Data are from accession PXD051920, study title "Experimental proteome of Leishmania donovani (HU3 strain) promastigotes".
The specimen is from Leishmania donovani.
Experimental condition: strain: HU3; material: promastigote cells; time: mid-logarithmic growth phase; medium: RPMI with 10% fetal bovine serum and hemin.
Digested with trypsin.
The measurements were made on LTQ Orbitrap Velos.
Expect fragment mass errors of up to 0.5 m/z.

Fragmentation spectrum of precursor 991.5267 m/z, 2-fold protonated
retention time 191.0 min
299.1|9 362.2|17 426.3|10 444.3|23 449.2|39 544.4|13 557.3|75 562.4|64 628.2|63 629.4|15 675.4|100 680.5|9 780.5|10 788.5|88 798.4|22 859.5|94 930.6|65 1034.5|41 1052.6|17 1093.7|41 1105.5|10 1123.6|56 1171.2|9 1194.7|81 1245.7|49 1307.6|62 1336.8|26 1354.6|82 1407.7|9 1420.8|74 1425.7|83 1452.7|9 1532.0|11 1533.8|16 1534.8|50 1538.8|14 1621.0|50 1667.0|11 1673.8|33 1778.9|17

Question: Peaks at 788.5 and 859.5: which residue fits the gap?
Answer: Here the gap is 71.0, a match for alanine (A) with its residue mass of 71.0.

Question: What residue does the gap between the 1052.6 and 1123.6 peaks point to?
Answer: The observed gap, 71.0, agrees with the residue mass of alanine (A), 71.0.

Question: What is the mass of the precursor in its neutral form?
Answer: That works out to 1981.039 Da: (m/z − 1.00728) × 2.

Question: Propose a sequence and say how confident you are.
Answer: [+42.0106]-TTAQLAC[+57.0215]TYAALILSASGK, 99%

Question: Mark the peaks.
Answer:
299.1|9 [unassigned] 362.2|17 [y4] 426.3|10 [b4-18] 444.3|23 [b4] 449.2|39 [y5] 544.4|13 [y6-18] 557.3|75 [b5] 562.4|64 [y6] 628.2|63 [b6] 629.4|15 [b6 M+1] 675.4|100 [y7] 680.5|9 [unassigned] 780.5|10 [unassigned] 788.5|88 [y8] 798.4|22 [unassigned] 859.5|94 [y9] 930.6|65 [y10] 1034.5|41 [b9-18] 1052.6|17 [b9] 1093.7|41 [y11] 1105.5|10 [b10-18] 1123.6|56 [b10] 1171.2|9 [unassigned] 1194.7|81 [y12] 1245.7|49 [unassigned] 1307.6|62 [b12] 1336.8|26 [y13-18] 1354.6|82 [y13] 1407.7|9 [y14-18] 1420.8|74 [b13] 1425.7|83 [y14] 1452.7|9 [unassigned] 1532.0|11 [unassigned] 1533.8|16 [b14] 1534.8|50 [unassigned] 1538.8|14 [y15] 1621.0|50 [b15] 1667.0|11 [y16] 1673.8|33 [b16-18] 1778.9|17 [b17]

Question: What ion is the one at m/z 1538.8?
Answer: The annotation at m/z 1538.8 is y15, which stands for the last 15 residues (LACTYAALILSASGK), charge 1+.